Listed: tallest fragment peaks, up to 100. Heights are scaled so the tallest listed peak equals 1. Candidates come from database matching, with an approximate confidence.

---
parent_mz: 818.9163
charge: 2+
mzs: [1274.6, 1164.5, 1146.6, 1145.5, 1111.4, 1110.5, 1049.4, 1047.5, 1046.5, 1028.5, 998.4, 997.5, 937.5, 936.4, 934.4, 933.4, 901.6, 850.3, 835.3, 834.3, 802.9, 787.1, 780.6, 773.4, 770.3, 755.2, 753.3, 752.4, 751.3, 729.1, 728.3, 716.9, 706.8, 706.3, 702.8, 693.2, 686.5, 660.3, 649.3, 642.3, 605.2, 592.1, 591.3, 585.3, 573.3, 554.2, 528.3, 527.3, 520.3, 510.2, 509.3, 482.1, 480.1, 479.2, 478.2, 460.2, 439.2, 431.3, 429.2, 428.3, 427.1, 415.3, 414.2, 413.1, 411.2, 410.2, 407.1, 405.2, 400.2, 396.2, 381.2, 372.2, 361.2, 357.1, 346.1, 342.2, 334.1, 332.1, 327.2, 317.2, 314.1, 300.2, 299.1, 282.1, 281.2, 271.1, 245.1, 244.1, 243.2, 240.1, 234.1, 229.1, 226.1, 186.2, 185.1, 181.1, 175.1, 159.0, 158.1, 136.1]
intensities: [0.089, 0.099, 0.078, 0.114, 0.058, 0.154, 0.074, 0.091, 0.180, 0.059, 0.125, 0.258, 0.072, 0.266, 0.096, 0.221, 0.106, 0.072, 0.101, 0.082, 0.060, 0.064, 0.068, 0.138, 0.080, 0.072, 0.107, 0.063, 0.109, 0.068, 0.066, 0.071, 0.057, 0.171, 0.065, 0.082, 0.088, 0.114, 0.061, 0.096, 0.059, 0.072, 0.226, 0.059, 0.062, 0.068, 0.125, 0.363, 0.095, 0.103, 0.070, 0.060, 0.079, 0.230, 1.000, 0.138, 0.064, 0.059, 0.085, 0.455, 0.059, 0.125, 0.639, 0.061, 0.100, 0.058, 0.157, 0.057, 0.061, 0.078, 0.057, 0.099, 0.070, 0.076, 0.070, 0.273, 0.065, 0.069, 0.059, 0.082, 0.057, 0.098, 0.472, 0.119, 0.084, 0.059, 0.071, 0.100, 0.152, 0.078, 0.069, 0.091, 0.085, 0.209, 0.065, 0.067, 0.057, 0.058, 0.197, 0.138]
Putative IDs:
1) NALEVIYQDLPM(+15.99)SK (confident)
Molecular formula: C72H117N17O24S
Error: +0.1 ppm
Bond coverage: 11 of 13
Source protein: Protein serine/threonine phosphatase (Tery_3509, Q10YS5)
Residues: 165-178
Observed mass: 1635.818 Da
Order not shown by the fragments: N1-A2, S13-K14
Marked peaks: [(478.2, "y(4)"), (299.1, "b(3)"), (428.3, "b(4)"), (527.3, "b(5)"), (997.5, "y(8)"), (479.2, "y(4) iso1"), (591.3, "y(5)"), (186.2, "b(2)"), (158.1, "a(2)"), (1046.5, "b(9)"), (706.3, "y(6)"), (1110.5, "y(9)"), (136.1, "imm Y"), (460.2, "y(4)-H2O"), (528.3, "b(5) iso1"), (998.4, "y(8) iso1"), (282.1, "b(3)-NH3"), (510.2, "b(5)-NH3"), (411.2, "b(4)-NH3"), (1047.5, "b(9) iso1"), (429.2, "b(4) iso1"), (281.2, "b(3)-H2O"), (834.3, "y(7)"), (509.3, "b(5)-H2O"), (234.1, "y(2)"), (573.3, "y(5)-H2O"), (400.2, "a(4)"), (1028.5, "b(9)-H2O"), (271.1, "a(3)"), (410.2, "b(4)-H2O"), (1111.4, "y(9) iso1"), (381.2, "y(3)")]

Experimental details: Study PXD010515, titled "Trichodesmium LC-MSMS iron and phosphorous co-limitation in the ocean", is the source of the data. Source species: Trichodesmium erythraeum IMS101. Conditions of this sample: strain: IMS101. Digestion of the proteins employed trypsin. MS instrument: Orbitrap Fusion. The fragment scans are low resolution (about ±0.5 m/z).